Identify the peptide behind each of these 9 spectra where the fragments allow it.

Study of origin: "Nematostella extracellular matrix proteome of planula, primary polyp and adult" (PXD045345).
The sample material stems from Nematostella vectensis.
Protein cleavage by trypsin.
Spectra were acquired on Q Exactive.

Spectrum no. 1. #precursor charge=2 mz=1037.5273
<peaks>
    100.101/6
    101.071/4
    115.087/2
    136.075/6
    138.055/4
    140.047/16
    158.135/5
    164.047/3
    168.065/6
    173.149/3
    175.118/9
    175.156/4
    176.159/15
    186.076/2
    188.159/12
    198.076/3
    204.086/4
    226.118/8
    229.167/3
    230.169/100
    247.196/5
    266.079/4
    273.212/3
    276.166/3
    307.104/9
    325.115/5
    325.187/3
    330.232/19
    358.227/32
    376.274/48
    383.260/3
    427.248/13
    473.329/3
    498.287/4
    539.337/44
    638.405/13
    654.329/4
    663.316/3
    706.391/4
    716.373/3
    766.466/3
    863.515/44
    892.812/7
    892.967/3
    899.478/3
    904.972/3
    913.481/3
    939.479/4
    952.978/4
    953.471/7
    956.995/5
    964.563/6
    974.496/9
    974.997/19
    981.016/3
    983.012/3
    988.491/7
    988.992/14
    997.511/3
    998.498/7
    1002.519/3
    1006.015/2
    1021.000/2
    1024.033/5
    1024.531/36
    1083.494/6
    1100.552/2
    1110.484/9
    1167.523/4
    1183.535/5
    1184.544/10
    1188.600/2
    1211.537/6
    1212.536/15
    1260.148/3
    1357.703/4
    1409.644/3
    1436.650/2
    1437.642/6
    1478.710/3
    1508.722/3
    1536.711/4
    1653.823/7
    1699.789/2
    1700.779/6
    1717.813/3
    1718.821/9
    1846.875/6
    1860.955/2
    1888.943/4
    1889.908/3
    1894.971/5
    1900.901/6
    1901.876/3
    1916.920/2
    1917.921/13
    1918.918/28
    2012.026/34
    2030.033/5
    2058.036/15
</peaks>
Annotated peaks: -
Rank 1: not identified

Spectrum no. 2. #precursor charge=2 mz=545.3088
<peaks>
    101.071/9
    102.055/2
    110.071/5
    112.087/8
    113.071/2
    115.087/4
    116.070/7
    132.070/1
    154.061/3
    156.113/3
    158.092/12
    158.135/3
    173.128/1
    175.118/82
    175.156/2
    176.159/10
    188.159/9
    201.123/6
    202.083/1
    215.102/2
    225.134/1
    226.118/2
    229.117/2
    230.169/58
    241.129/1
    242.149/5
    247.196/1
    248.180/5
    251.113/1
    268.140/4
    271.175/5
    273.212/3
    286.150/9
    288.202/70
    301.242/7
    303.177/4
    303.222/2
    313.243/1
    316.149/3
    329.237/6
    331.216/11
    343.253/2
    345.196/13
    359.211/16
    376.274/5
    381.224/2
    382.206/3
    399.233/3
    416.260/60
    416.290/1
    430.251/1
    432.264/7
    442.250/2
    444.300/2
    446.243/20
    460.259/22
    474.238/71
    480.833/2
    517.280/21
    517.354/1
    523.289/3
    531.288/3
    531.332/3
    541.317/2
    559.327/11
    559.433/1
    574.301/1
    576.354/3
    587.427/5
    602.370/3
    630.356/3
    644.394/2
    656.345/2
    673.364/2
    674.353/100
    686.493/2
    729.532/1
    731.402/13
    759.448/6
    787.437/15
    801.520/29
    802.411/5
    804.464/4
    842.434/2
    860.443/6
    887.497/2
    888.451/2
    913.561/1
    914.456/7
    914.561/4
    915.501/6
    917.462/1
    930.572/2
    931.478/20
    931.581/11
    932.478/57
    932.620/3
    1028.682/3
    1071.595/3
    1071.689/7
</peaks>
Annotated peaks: 175.118 = y1 +R, 303.177 = y2 +Q, 416.260 = y3 +L, 531.288 = y4 +D, 630.356 = y5 +V, 731.402 = y6 +T, 359.211 = b1 +[TMT6plex]-E, 460.259 = b2 +T, 559.327 = b3 +V, 674.353 = b4 +D, 787.437 = b5 +L, 915.501 = b6 +Q, 158.092 = y1-NH3, 286.150 = y2-NH3, 399.233 = y3-NH3, 442.250 = b2-H2O, 541.317 = b3-H2O, 656.345 = b4-H2O, 331.216 = a1, 432.264 = a2, 531.332 = a3, 759.448 = a5, 887.497 = a6, 316.149 = internal-TVD, 101.071 = imm Q, 102.055 = imm E, 112.087 = imm R-NH3, 230.169 = whole tag
Rank 1: [TMT6plex]-ETVDLQR
Estimated probability: 0.90
Modified residues: a TMT 6/10/11-plex tag on the N-terminus | Chemical formula: C43[13C]4H81N12[15N]O16 | Organism: Nematostella vectensis

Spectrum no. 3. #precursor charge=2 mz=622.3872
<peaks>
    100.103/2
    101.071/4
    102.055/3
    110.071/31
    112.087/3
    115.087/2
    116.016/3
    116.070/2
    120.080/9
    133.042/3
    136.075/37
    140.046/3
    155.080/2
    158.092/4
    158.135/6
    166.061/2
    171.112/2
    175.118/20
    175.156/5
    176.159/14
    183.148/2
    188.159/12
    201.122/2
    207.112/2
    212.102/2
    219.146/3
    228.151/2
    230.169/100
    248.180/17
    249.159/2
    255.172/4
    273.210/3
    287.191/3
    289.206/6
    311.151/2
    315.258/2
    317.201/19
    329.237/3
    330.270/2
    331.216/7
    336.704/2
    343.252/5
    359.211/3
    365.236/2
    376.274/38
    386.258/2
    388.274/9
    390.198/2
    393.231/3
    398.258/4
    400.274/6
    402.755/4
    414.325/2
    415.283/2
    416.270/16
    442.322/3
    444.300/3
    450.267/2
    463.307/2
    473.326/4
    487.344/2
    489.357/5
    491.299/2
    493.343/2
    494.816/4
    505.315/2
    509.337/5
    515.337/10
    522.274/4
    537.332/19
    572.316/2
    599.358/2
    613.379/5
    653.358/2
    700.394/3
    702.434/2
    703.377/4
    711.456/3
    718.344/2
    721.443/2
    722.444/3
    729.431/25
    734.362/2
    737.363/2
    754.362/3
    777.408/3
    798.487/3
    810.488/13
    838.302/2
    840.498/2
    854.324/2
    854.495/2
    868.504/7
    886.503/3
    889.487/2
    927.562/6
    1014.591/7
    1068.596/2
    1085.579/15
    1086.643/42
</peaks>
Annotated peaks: -
Rank 1: none found

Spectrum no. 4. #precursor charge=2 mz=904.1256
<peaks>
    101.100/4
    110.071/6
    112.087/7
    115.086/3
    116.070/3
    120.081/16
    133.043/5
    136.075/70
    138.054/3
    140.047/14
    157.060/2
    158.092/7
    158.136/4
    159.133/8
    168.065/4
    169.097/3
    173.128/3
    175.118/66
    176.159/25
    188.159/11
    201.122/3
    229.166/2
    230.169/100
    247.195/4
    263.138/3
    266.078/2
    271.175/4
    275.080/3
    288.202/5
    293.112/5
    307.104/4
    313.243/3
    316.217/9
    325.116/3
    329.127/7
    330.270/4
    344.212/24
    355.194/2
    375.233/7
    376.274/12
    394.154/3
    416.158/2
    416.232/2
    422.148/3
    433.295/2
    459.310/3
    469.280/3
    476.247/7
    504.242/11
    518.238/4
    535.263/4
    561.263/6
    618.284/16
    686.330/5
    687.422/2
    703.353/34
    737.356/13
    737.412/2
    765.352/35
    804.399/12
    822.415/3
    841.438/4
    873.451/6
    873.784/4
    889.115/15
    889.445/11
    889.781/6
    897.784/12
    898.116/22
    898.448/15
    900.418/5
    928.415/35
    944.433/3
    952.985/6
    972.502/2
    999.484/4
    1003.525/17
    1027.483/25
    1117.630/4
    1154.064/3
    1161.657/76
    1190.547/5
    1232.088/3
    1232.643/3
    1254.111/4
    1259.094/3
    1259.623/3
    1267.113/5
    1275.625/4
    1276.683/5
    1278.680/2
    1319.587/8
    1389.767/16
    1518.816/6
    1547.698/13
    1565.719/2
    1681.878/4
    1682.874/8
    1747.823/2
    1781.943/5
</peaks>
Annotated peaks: -
Rank 1: unknown

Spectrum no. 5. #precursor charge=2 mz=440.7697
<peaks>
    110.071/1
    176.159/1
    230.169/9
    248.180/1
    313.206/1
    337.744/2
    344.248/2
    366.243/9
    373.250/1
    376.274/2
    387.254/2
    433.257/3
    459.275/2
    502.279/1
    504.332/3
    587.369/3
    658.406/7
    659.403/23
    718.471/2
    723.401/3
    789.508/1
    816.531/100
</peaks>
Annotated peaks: -
Rank 1: no reliable match

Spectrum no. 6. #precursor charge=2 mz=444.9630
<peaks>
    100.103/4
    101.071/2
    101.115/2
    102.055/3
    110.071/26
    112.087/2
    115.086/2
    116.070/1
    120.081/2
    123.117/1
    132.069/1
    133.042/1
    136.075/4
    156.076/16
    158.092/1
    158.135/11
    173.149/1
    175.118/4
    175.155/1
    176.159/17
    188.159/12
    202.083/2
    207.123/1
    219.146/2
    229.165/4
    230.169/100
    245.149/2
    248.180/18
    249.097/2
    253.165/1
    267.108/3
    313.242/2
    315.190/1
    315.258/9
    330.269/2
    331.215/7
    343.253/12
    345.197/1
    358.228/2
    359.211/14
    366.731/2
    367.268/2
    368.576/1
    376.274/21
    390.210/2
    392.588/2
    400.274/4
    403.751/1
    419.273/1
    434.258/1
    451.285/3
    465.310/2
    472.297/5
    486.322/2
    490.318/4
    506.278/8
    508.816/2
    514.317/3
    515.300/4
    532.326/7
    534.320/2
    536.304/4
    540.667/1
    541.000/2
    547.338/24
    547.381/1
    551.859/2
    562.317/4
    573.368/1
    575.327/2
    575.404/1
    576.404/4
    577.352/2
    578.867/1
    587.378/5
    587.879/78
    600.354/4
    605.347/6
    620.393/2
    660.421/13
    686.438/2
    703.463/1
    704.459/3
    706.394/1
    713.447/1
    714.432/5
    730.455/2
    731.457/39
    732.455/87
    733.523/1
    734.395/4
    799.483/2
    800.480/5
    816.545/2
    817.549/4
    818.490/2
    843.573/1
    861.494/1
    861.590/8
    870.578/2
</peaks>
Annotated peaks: -
Rank 1: no peptide assigned

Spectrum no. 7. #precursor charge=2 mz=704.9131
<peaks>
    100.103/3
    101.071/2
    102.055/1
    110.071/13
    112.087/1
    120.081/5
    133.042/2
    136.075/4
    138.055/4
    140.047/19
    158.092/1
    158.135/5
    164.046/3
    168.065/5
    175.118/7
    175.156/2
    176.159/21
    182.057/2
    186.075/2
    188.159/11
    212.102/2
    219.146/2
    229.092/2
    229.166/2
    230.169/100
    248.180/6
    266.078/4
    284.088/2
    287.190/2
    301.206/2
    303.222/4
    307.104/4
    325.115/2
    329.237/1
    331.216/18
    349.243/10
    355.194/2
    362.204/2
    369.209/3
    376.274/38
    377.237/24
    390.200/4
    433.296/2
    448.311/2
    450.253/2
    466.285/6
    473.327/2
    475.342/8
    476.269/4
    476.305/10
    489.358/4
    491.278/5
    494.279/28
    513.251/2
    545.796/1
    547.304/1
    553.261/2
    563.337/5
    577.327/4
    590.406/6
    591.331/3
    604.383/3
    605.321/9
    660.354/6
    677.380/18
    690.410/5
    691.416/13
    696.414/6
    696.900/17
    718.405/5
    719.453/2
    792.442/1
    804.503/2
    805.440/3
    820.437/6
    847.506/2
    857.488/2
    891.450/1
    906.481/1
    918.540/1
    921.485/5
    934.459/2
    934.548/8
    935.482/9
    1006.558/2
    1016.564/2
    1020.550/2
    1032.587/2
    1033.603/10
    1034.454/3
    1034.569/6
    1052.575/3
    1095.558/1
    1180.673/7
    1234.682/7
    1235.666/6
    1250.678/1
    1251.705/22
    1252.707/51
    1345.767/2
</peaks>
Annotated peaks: 376.274 = y1 +K[TMT6plex], 475.342 = y2 +V, 604.383 = y3 +E, 691.416 = y4 +S, 804.503 = y5 +I, 918.540 = y6 +N, 1032.587 = y7 +N, 377.237 = b1 +[TMT6plex]-F, 491.278 = b2 +N, 605.321 = b3 +N, 718.405 = b4 +I, 805.440 = b5 +S, 349.243 = a1, 577.327 = a3, 690.410 = a4, 102.055 = imm E, 120.081 = imm F, 230.169 = whole tag
Rank 1: [TMT6plex]-FNNISEVK[TMT6plex]
Estimated probability: 0.95
Modified residues: a TMT 6/10/11-plex tag on the N-terminus and a TMT 6/10/11-plex tag on K8 | Chemical formula: C58[13C]8H107N13[15N]2O18 | Organism: Nematostella vectensis

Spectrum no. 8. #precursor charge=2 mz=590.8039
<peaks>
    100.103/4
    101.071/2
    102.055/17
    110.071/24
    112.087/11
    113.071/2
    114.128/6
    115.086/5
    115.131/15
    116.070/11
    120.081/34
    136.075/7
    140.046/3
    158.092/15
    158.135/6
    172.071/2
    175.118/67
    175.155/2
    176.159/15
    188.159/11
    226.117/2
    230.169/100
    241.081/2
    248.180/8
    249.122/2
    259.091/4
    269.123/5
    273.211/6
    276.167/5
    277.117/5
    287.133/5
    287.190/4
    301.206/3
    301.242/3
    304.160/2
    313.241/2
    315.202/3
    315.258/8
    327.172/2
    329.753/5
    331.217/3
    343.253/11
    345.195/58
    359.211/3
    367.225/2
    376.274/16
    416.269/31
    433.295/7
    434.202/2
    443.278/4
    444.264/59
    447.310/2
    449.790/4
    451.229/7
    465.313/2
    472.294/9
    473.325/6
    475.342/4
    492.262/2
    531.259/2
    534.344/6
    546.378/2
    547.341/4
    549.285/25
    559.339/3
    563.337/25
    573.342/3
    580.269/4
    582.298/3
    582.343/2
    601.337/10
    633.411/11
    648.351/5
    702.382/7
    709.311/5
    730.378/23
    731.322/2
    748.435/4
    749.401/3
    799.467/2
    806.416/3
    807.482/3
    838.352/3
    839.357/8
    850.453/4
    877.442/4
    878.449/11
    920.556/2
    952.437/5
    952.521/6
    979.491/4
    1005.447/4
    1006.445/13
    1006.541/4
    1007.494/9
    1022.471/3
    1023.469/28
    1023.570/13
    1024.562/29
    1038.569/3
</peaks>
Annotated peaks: 175.118 = y1 +R, 304.160 = y2 +E, 451.229 = y3 +F, 580.269 = y4 +E, 709.311 = y5 +E, 838.352 = y6 +E, 343.253 = b1 +[TMT6plex]-I, 472.294 = b2 +E, 601.337 = b3 +E, 730.378 = b4 +E, 877.442 = b5 +F, 158.092 = y1-NH3, 287.133 = y2-NH3, 434.202 = y3-NH3, 315.258 = a1, 573.342 = a3, 702.382 = a4, 102.055 = imm E, 112.087 = imm R-NH3, 120.081 = imm F, 230.169 = whole tag
Rank 1: [TMT6plex]-IEEEFER
Estimated probability: 0.55
Lower-ranked matches: [TMT6plex]-IEEFEER 0.10

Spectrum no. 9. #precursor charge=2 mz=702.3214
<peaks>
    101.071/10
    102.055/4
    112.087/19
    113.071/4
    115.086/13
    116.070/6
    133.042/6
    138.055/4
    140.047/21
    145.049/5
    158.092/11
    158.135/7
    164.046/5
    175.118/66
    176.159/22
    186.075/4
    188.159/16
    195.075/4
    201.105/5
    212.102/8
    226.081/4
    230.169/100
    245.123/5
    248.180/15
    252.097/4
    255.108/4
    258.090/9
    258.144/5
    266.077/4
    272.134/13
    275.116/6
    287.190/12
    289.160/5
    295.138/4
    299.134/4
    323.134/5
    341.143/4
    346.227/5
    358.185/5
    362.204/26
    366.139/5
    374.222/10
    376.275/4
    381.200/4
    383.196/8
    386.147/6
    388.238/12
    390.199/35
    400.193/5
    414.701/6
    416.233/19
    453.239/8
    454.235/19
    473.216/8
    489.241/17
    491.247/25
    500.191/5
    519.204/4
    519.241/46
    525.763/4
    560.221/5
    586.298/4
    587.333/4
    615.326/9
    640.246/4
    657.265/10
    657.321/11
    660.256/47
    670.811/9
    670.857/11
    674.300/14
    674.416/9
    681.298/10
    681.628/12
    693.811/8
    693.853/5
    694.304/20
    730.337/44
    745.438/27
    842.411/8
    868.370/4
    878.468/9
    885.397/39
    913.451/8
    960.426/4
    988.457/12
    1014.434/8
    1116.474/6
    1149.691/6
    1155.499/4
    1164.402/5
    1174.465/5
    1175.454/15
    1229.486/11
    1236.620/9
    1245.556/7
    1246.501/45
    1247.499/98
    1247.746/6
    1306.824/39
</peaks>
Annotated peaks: 175.118 = y1 +R, 289.160 = y2 +N, 674.300 = y5 +PC[Carbamidomethyl]Q, 885.397 = y7 +PN, 1014.434 = y8 +E, 390.199 = b1 +[TMT6plex]-C[Carbamidomethyl], 519.241 = b2 +E, 730.337 = b4 +PN, 158.092 = y1-NH3, 272.134 = y2-NH3, 400.193 = y3-NH3, 560.221 = y4-NH3, 868.370 = y7-NH3, 362.204 = a1, 491.247 = a2, 693.811 = prec-NH3++, 323.134 = internal-EPN-H2O, 341.143 = internal-EPN, 386.147 = internal-PC[Carbamidomethyl]Q, 500.191 = internal-NPC[Carbamidomethyl]Q, 101.071 = imm Q, 102.055 = imm E, 112.087 = imm R-NH3, 133.042 = imm C(cam), 230.169 = whole tag
Rank 1: [TMT6plex]-C[Carbamidomethyl]EPNPC[Carbamidomethyl]QNR
Estimated probability: 0.60